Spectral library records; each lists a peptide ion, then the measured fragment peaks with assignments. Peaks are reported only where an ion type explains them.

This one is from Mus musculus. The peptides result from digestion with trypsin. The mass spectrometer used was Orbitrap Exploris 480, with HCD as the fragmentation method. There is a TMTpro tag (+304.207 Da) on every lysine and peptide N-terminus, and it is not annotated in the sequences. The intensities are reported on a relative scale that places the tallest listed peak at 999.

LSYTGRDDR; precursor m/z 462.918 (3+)
136.0765 510 imm. Y
157.1094 34 y1-H2O
158.0934 127 y1-NH3
175.1201 927 y1
273.1214 91 y2-NH3
290.1479 999 y2
305.2160 166 intact tag
388.1490 36 y3-NH3
390.3066 37 a1
405.1756 111 y3
418.3012 182 b1
485.2260 48 y8²⁺
487.3237 51 b2-H2O
505.3339 317 b2
544.2510 36 y4-NH3
549.3030 96 b7²⁺
601.2725 226 y5-NH3
640.4026 36 a3
650.3881 39 b3-H2O
668.3984 62 b3
702.3205 235 y6-NH3
865.3831 101 y7-NH3
951.4356 52 y8-H2O
952.4178 345 y8-NH3
969.4486 42 y8
ID confidence: 0.99

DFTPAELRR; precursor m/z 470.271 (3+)
120.0815 999 imm. F
141.1031 73 internal PA-CO
157.1096 32 y1-H2O
158.0934 81 y1-NH3
169.0983 53 internal PA
175.1200 818 y1
221.1300 72 internal FT-CO
222.6571 209 y3²⁺
249.1248 52 internal FT
270.1469 35 internal TPA
298.1420 69 internal PAE
305.2161 195 intact tag
362.7108 145 y6-NH3²⁺
371.2243 290 y6²⁺
420.2437 476 b1
421.7490 67 y7²⁺
427.2803 65 y3-NH3
444.3065 92 y3
486.2774 31 y8-H2O²⁺
495.2834 333 y8²⁺
539.3185 65 a2
556.3240 88 y4-NH3
567.3108 353 b2
573.3506 57 y4
627.3599 124 y5-NH3
640.3668 42 a3
644.3870 84 y5
650.3504 61 b3-H2O
668.3609 190 b3
724.4139 473 y6-NH3
741.4407 284 y6
825.4638 68 y7-NH3
842.4901 46 y7
972.5336 64 y8-NH3
989.5598 35 y8
ID confidence: 0.99

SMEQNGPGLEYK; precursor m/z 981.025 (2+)
305.2158 511 intact tag
392.2489 628 b1
397.2107 114 internal PGLE
451.3227 999 y1
495.2959 97 a2
523.2898 350 b2
614.3870 959 y2
624.3383 165 a3
652.3334 827 b3
725.4198 137 y3-H2O
743.4310 592 y3
752.3983 236 a4
780.3931 638 b4
856.5143 131 y4
866.4399 173 a5
894.4369 730 b5
923.4696 87 a6
934.4304 68 b6-NH3
951.4578 731 b6
972.0184 119 precursor-H2O²⁺
972.5142 286 precursor-NH3²⁺
1010.5884 683 y6
1049.6016 86 y7-H2O
1067.6125 800 y7
1088.5070 122 b8-NH3
1105.5339 233 b8
1181.6553 295 y8
1190.6182 81 a9
1191.6289 118 a9 isotope
1201.5959 117 b9-NH3
1218.6206 229 b9
1292.6915 192 y9-NH3
1309.7203 121 y9
1330.6404 122 b10-NH3
1347.6611 399 b10
1438.7539 79 y10
1510.7318 164 b11
ID confidence: 0.99